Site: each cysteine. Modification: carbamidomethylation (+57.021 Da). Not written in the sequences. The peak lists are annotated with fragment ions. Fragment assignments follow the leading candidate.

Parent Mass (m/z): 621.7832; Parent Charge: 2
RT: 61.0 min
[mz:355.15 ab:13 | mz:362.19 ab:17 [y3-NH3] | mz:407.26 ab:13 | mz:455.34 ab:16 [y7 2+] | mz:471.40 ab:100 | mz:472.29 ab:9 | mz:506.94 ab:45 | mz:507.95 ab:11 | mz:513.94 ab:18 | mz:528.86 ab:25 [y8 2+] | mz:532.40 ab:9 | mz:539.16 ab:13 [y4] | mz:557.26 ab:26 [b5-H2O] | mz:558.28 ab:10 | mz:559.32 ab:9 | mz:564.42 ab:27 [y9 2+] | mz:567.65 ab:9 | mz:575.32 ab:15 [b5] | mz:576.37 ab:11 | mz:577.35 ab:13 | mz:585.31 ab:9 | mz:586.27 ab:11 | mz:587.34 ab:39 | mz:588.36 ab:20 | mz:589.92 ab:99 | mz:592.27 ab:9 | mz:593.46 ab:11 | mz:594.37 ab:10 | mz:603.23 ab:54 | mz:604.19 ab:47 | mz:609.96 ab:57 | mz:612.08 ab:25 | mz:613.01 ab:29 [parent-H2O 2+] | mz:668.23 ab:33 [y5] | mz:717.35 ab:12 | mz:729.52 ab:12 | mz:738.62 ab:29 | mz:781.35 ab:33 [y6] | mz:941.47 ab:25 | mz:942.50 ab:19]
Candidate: DAFKIECM(+15.99)GR (confidence 0.99)
Formula: C51H83N15O17S2; Monoisotopic mass: 1241.5533 Da; Precursor mass error: -1.2 ppm; Precursor neutral mass: 1241.552 Da

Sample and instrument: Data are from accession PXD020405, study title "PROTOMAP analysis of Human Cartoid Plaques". The sample analysed here came from Homo sapiens. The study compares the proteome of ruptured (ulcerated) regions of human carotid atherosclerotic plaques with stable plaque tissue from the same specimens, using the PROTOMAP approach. Sample conditions: material: carotid atherosclerotic plaque tissue; clinical group: carotid atherosclerosis; method: SDS-PAGE in-gel tryptic digest, label-free LC-MS/MS; fraction: gel band 11. The proteins had been digested by trypsin. These are CID spectra. Expect fragment mass errors of up to 0.5 m/z.